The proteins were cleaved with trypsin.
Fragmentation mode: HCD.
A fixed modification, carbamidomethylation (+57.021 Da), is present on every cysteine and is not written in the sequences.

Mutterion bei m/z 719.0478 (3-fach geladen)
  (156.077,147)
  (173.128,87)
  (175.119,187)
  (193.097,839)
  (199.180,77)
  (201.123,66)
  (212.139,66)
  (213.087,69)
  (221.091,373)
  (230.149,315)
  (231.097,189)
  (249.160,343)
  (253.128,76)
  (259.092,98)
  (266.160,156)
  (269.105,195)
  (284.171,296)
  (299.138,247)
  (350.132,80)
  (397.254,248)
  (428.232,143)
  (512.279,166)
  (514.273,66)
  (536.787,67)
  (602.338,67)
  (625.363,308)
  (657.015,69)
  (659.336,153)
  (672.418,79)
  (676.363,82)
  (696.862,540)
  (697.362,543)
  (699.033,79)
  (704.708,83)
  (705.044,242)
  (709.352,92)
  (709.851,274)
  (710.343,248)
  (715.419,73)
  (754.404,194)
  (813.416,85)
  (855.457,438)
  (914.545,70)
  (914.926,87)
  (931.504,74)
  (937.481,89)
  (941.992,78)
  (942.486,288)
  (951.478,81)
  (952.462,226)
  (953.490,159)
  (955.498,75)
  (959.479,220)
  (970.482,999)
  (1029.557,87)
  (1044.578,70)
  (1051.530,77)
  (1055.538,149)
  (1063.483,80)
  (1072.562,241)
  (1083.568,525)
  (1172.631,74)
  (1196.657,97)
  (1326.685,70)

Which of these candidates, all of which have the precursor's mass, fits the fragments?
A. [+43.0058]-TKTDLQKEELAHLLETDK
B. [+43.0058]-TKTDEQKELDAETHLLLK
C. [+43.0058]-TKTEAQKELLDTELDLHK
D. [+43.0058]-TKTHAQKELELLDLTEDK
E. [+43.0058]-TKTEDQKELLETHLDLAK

C ([+43.0058]-TKTEAQKELLDTELDLHK).

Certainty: 90%
Next best: TKTEAQK[+43.0058]ELLDTELDLHK - 5%
Annotated peaks, assuming the first: 284.171 -> y2, 397.254 -> y3, 512.279 -> y4, 625.363 -> y5, 754.404 -> y6, 855.457 -> y7, 428.232 -> y7 2+, 970.482 -> y8, 1083.568 -> y9, 1196.657 -> y10, 941.992 -> y16 2+, 959.479 -> b8, 1072.562 -> b9, 536.787 -> b9 2+, 266.160 -> y2-H2O, 952.462 -> y8-H2O, 813.416 -> b7-NH3, 1055.538 -> b9-NH3